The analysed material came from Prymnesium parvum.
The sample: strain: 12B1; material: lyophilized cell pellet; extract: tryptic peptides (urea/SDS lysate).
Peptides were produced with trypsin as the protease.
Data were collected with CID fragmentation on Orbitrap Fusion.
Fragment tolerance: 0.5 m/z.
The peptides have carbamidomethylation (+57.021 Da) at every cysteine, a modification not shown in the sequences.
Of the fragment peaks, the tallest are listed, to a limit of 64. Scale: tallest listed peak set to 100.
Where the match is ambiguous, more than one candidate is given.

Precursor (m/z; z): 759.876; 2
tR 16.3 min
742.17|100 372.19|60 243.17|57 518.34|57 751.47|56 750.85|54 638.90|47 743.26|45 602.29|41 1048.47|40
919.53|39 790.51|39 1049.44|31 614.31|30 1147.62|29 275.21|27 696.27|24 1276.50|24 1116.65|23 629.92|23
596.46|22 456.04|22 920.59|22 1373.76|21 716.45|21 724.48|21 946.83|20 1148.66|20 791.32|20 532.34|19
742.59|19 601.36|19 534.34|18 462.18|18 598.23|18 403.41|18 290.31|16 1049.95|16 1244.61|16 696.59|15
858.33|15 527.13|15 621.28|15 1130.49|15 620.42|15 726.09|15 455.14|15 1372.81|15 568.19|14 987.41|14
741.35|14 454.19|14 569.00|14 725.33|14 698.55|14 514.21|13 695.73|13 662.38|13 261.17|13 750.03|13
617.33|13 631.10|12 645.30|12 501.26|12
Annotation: 243.17 (b(2)), 275.21 (y(2)), 372.19 (b(3)), 403.41 (y(3)), 532.34 (y(4)), 638.90 (y(10)^2), 750.85 (p-H2O^2), 790.51 (y(6)), 791.32 (y(6)+i), 858.33 (b(7)), 919.53 (y(7)), 920.59 (y(7)+i), 987.41 (b(8)), 1048.47 (y(8)), 1049.44 (y(8)+i), 1147.62 (y(9)), 1148.66 (y(9)+i), 1244.61 (b(10)), 1372.81 (b(11))
Candidates:
1. IEEVEEEEEKKK | almost certain, 99%
Calculated monoisotopic mass: 1517.7461 Da
Share of listed intensity explained: 37%
Bond coverage: 10 of 11
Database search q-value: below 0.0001
Neutral mass: 1517.737 Da
Order not shown by the fragments: I1-E2